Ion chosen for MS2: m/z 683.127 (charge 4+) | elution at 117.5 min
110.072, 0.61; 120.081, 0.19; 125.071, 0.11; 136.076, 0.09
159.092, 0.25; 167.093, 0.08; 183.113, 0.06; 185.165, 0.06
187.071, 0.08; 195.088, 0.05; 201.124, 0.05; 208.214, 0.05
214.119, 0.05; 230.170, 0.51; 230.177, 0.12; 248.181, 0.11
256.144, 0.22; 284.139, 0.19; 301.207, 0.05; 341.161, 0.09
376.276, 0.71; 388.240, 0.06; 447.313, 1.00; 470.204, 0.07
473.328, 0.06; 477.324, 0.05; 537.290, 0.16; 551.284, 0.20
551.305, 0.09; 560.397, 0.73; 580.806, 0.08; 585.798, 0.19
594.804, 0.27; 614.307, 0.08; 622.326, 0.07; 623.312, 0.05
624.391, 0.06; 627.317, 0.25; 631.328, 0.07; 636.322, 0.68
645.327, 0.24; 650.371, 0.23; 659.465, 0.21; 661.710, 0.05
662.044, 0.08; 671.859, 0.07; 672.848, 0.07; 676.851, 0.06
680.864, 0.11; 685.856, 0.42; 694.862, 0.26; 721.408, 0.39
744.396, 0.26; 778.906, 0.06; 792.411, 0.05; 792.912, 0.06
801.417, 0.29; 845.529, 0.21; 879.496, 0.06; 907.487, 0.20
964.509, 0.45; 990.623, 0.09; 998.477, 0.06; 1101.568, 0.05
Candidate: [TMT6plex]-ASYVAWGHSTVVNPWGEVLAK[TMT6plex]
Estimated confidence: secure, 99%
Matched intensity: 81%; Cleavages seen: 18 of 20; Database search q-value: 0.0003; Protein match: Omega-amidase NIT2 (NIT2, Q9NQR4); Residues: 214-234
Matched peaks:
Imm-H 110.072
Imm-Y 136.076
Imm-W 159.092
GH-CO internal 167.093
TV-H2O internal 183.113
GE internal 187.071
GH internal 195.088
TV internal 201.124
VN internal 214.119
whole tag 230.170
PW-CO internal 256.144
PW internal 284.139
b1 301.207
PWG internal 341.161
y1 376.276
b2 388.240
y2 447.313
PWGE internal 470.204
b8++ 551.284
b3 551.305
y3 560.397
b9-H2O++ 585.798
b9++ 594.804
b10-H2O++ 636.322
b10++ 645.327
b4 650.371
y4 659.465
b11-H2O++ 685.856
b11++ 694.862
b5 721.408
b12++ 744.396
b13-H2O++ 792.411
b13-H2O++ 13C 792.912
b13++ 801.417
y6 845.529
a6 879.496
b6 907.487
b7 964.509
b8 1101.568

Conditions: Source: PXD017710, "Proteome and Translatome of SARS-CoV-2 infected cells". The sample derives from Homo sapiens. Sample details: run type: fraction series; material: cells; fraction: 8. The proteins underwent trypsin digestion. Instrument: Q Exactive HF (fragmentation by HCD).